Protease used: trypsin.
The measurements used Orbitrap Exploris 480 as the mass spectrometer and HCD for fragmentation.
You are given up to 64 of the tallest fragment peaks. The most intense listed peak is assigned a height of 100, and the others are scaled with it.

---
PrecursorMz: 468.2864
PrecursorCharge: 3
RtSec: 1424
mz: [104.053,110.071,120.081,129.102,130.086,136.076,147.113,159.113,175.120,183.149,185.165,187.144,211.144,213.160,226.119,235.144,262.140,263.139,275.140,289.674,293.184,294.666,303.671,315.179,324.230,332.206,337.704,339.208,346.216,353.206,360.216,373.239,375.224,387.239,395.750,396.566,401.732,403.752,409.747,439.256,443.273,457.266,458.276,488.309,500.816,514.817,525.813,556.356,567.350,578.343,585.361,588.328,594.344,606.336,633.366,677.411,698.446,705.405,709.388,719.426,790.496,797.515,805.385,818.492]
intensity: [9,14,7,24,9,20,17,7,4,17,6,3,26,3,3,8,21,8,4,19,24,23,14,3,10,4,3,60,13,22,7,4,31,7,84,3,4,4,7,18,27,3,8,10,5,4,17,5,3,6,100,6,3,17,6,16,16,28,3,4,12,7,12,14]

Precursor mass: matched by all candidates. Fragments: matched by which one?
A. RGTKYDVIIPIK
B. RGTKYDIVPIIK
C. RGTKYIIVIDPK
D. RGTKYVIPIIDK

D: RGTKYVIPIIDK. The number of matched b and y ions is 6 for A, 7 for B, 8 for C and 18 for D.

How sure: almost certain, 99%
Explained peaks: 147.113 y1 +K, 262.140 y2 +D, 375.224 y3 +I, 488.309 y4 +I, 585.361 y5 +P, 293.184 y5^2, 698.446 y6 +I, 797.515 y7 +V, 315.179 b3 +RGT, 443.273 b4 +K, 606.336 b5 +Y, 303.671 b5^2, 705.405 b6 +V, 353.206 b6^2, 818.492 b7 +I, 409.747 b7^2, 458.276 b8^2 +P, 514.817 b9^2 +I, 129.102 y1-H2O, 130.086 y1-NH3, 567.350 y5-H2O, 588.328 b5-H2O, 294.666 b5-H2O^2, 578.343 a5, 677.411 a6, 790.496 a7, 183.149 internal-IP-CO, 185.165 internal-VI-CO, 211.144 internal-IP, 213.160 internal-VI, 235.144 internal-YV-CO, 263.139 internal-YV, 324.230 internal-IPI, 439.256 internal-PIID, 136.076 Y immonium